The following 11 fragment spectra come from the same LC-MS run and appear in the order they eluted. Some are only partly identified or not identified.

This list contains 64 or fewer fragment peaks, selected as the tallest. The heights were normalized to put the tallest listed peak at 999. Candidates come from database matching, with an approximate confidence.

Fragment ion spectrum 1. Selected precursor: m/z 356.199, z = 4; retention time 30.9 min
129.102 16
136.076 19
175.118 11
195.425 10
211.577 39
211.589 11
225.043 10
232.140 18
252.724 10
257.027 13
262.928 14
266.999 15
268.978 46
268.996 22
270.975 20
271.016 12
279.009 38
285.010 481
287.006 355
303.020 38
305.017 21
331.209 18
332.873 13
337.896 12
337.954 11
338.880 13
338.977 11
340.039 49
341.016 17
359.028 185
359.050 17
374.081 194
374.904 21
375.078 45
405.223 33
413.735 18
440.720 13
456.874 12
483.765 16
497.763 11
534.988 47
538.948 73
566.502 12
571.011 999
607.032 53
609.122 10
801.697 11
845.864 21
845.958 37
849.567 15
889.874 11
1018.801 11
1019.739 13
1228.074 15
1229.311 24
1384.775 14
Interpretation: GLRGPRGDQGPVGR, probable
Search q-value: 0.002
Residues the ladder does not order: G1-D8, Q9-G10
Peak assignments: 175.118: y1 | 232.140: y2 | 331.209: y3 | 405.223: b8^2 | 497.763: b10^2

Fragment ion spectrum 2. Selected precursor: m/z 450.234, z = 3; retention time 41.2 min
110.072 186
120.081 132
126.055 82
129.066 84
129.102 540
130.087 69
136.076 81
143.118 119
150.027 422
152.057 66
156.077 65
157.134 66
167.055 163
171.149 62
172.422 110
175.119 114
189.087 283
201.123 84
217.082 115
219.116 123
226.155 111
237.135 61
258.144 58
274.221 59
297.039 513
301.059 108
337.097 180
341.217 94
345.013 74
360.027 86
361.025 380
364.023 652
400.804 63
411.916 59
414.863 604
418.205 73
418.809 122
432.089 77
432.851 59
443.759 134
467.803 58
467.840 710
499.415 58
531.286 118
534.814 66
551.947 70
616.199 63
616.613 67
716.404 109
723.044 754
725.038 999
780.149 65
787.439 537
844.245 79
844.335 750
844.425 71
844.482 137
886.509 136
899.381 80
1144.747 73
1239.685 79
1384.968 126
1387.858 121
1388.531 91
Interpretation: SEM(ox)VVAGKLQDR, probable
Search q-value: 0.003
Residues the ladder does not order: S1-E2, M3-V4, G7-K8, Q10-D11
Peak assignments: 175.119: y1 | 189.087: a2 | 217.082: b2 | 418.205: y3 | 443.759: y8^2 | 531.286: y4 | 716.404: y6 | 787.439: y7 | 886.509: y8

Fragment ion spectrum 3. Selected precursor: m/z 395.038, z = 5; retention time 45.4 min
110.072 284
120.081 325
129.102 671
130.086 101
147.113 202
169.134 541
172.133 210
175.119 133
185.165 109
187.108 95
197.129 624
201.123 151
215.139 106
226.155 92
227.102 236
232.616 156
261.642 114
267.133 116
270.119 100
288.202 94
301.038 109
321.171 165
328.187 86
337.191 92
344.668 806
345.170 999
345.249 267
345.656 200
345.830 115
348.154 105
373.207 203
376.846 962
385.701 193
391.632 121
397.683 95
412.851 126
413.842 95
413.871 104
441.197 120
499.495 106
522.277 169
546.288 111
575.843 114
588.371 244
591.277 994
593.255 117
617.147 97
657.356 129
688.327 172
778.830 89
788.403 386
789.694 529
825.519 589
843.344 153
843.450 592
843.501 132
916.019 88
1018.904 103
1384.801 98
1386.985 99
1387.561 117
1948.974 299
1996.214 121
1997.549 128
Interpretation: KEAPPAKVPEVPKKVPEK, possible
Peak assignments: 129.102: y1-H2O | 130.086: y1-NH3 | 147.113: y1 | 187.108: y3^2 | 373.207: y3 | 391.632: prec-NH3^5 | 575.843: y10^2 | 825.519: y7

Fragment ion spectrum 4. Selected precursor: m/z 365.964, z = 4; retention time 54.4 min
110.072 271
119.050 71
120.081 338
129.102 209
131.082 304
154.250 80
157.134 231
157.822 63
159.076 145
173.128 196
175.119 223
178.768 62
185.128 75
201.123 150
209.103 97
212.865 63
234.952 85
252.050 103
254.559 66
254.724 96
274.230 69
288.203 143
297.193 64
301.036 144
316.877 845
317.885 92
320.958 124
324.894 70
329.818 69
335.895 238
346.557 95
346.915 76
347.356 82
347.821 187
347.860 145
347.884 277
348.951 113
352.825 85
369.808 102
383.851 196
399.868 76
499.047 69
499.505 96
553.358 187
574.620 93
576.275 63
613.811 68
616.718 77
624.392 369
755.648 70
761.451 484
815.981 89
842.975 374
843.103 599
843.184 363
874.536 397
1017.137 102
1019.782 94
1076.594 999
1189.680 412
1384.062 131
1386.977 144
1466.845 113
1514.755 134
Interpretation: LSALSDLHAHKLR, confident
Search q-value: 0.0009
Residues the ladder does not order: L1-S2, S5-D6, H10-K11
Peak assignments: 110.072: immonium H | 173.128: a2 | 175.119: y1 | 201.123: b2 | 288.203: y2 | 553.358: y4 | 624.392: y5 | 761.451: y6 | 874.536: y7 | 1076.594: y9 | 1189.680: y10

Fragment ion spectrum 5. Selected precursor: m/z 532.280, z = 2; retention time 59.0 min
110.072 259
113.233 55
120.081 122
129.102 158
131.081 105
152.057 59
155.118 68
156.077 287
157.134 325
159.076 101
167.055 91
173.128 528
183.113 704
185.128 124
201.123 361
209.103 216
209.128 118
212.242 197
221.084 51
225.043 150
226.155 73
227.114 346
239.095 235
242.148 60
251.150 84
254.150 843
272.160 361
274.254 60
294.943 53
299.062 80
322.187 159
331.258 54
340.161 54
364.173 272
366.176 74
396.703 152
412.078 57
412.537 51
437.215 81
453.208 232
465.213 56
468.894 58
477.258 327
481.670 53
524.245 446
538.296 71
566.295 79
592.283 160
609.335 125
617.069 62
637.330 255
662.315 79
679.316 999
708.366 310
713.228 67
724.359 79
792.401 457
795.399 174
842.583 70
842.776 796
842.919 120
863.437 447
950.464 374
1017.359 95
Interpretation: LSALSDLHAH, confident
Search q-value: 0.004
Residues the ladder does not order: none
Peak assignments: 110.072: immonium H | 131.081: int(SA-CO) | 156.077: y1 | 157.134: int(AL-CO) | 159.076: int(SA) | 173.128: a2 | 183.113: b2-H2O | 185.128: int(AL) | 201.123: b2 | 209.103: y2-H2O | 227.114: y2 | 251.150: int(LH) | 254.150: b3-H2O | 272.160: b3 | 322.187: int(LHA) | 340.161: y6^2 | 364.173: y3 | 366.176: int(DLH) | 396.703: y7^2 | 437.215: int(DLHA) | 453.208: int(SDLH) | 477.258: y4 | 592.283: y5 | 679.316: y6 | 792.401: y7 | 863.437: y8 | 950.464: y9

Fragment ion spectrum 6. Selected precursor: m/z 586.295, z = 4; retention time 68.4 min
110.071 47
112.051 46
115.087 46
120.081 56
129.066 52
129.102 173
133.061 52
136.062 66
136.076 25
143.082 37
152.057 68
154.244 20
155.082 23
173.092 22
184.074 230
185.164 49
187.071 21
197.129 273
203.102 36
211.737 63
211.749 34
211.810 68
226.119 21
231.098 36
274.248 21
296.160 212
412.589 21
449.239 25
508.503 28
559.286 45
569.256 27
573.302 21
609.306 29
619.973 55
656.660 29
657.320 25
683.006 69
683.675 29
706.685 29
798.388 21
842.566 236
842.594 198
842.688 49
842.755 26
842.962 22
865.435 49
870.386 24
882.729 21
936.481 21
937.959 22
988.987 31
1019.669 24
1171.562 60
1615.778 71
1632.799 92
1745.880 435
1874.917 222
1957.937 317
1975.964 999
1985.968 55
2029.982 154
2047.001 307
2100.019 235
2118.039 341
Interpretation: (pyro)-QIAATELEKEESRREAEKQN, probable
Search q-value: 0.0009
Residues the ladder does not order: Q1-I2, E8-E11, S12-Q19
Peak assignments: 115.087: int(AA-CO) | 133.061: y1 | 143.082: int(AA) | 155.082: int(AT-H2O) | 173.092: int(AT) | 197.129: a2 | 203.102: int(TE-CO) | 231.098: int(TE) | 296.160: b3 | 559.286: y9^2 | 683.006: y17^3 | 706.685: y18^3 | 937.959: y15^2 | 1615.778: y13-NH3 | 1632.799: y13 | 1745.880: y14 | 1874.917: y15 | 1975.964: y16 | 2029.982: y17-NH3 | 2047.001: y17 | 2100.019: y18-H2O | 2118.039: y18

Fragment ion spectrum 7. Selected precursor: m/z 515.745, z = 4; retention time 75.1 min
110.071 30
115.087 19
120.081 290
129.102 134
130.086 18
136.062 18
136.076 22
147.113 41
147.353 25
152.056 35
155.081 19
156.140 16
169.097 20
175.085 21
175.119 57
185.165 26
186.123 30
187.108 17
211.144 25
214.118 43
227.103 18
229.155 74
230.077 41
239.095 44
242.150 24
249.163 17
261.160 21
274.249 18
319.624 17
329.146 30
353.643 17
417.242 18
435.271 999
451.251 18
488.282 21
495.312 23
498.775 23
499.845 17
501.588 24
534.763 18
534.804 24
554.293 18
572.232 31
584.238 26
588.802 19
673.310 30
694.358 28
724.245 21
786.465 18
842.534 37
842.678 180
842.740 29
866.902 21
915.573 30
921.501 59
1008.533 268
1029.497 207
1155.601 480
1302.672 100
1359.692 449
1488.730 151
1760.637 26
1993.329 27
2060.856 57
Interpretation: VNDNEEGFFSARGHRPLD, confident
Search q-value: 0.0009
Residues the ladder does not order: V1-N2, N4-E5, A11-R12, G13-D18
Peak assignments: 110.071: immonium H | 120.081: immonium F | 186.123: a2 | 211.144: int(PL) | 214.118: b2 | 230.077: int(ND) | 329.146: b3 | 572.232: b5 | 694.358: y6 | 921.501: y8 | 1008.533: y9 | 1155.601: y10 | 1302.672: y11 | 1359.692: y12 | 1488.730: y13

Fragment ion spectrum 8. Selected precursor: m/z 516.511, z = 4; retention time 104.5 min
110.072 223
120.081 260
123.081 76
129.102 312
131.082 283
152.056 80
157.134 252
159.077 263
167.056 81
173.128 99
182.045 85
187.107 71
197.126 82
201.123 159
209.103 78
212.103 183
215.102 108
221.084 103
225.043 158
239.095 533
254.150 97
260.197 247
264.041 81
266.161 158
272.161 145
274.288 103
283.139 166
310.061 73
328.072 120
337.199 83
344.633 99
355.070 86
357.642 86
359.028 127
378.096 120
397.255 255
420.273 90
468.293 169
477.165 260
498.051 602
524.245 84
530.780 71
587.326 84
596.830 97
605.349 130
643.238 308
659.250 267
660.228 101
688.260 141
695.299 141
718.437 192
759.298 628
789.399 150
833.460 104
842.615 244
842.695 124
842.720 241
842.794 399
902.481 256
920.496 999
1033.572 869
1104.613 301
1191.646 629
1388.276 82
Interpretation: VDDM(ox)PNALSALSDLHAHKL, confident
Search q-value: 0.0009
Residues the ladder does not order: V1-D2, D3-M4, P5-N6, K18-L19
Peak assignments: 110.072: immonium H | 131.082: int(SA-CO) | 159.077: int(SA) | 173.128: int(LS-CO) | 187.107: a2 | 201.123: int(LS) | 209.103: int(HA) | 212.103: int(PN) | 215.102: b2 | 254.150: int(ALS-H2O) | 260.197: y2 | 266.161: int(HK) | 272.161: int(ALS) | 283.139: int(PNA) | 337.199: int(AHK) | 378.096: int(DDM(ox)) | 397.255: y3 | 468.293: y4 | 477.165: b4 | 587.326: y11-H2O^2 | 605.349: y5 | 688.260: b6 | 695.299: b7-CH4SO | 718.437: y6 | 759.298: b7 | 833.460: y7 | 902.481: y8-H2O | 920.496: y8 | 1033.572: y9 | 1104.613: y10 | 1191.646: y11

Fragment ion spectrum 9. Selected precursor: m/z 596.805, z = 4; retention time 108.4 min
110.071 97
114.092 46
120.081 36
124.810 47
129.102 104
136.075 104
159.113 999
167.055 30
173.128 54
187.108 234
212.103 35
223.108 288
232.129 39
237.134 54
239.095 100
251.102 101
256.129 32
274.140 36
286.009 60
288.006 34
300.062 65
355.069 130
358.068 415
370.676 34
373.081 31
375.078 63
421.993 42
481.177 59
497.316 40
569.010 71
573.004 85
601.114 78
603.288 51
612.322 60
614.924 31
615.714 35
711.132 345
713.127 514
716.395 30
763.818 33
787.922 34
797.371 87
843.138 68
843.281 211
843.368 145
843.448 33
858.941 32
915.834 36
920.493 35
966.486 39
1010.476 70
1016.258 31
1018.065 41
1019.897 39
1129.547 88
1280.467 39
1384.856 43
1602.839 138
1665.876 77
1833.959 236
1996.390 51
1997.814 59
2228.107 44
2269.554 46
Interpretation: SVSYNPATAKEIINVGHSFHVN, probable
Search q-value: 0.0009
Residues the ladder does not order: S1-V2, Y4-N5, P6-A7, T8-I13, N14-V15, S18-H20, V21-N22
Peak assignments: 110.071: immonium H | 120.081: immonium F | 136.075: immonium Y | 159.113: a2 | 187.108: b2 | 232.129: y2 | 256.129: b3-H2O | 274.140: b3 | 370.676: y6^2 | 603.288: y5 | 797.371: y7 | 1010.476: y9 | 1665.876: y15 | 1833.959: y17

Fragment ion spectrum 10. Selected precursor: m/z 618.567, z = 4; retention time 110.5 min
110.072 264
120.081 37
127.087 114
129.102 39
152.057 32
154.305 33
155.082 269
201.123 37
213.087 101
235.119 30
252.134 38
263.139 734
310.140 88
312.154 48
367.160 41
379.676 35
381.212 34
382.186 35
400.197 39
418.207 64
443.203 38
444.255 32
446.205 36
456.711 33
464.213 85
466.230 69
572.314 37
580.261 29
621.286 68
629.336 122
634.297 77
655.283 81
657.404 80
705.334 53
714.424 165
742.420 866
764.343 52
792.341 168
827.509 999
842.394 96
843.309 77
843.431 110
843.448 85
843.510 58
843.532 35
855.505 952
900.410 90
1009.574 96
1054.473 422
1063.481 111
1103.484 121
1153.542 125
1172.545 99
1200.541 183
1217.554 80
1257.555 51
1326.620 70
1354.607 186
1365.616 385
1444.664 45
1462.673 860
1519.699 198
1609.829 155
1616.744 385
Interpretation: LSSRQLGLPGPPDVPDHAAYHPF, confident
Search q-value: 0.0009
Residues the ladder does not order: L1-S2, S3-R4, L6-G7, P12-D13, P15-D16, A19-Y20, P22-F23
Peak assignments: 110.072: immonium H | 120.081: immonium F | 127.087: int(PG-CO) | 155.082: int(PG) | 201.123: b2 | 213.087: int(PD) | 235.119: int(HP) | 252.134: int(PGP) | 263.139: y2 | 310.140: int(PPD) | 312.154: int(PDV) | 367.160: int(GPPD) | 382.186: y3-H2O | 400.197: y3 | 443.203: int(HAAY) | 444.255: b4 | 464.213: int(PGPPD) | 572.314: b5 | 621.286: int(PPDVPD) | 634.297: y5 | 655.283: int(PDHAAY) | 705.334: y6 | 714.424: a7 | 742.420: b7 | 827.509: a8 | 842.394: y7 | 855.505: b8 | 1009.574: b10 | 1054.473: y9 | 1153.542: y10 | 1365.616: y12 | 1444.664: y13-H2O | 1462.673: y13 | 1519.699: y14 | 1616.744: y15

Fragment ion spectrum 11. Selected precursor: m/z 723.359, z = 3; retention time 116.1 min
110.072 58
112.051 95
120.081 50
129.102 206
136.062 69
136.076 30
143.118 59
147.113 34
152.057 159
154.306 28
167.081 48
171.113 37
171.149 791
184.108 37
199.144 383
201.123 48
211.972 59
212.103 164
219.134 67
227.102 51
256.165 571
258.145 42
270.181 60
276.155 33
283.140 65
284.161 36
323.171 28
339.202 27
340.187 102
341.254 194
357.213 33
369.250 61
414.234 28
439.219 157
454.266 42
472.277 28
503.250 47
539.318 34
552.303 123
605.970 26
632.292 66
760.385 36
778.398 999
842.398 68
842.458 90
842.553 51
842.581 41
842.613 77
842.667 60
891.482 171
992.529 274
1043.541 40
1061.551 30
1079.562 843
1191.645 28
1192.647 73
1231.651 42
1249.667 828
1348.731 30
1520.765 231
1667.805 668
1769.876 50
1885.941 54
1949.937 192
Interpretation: KVADALTNAVAHVDDM(ox)PNALS, probable
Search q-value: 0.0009
Residues the ladder does not order: K1-D4, L6-H12, V13-D15, P17-A19, L20-S21
Peak assignments: 110.072: immonium H | 201.123: y2-H2O | 219.134: y2 | 414.234: b4 | 842.398: y16^2 | 1191.645: b12 | 1520.765: b15 | 1667.805: b16 | 1885.941: b19-CH4SO | 1949.937: b19

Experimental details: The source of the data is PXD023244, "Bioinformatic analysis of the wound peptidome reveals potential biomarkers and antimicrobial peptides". Sample organism: Homo sapiens. Sample details: material: wound fluid; method: Q Exactive HF-X, label free, data-dependent acquisition. The peptides were analyzed without enzymatic digestion.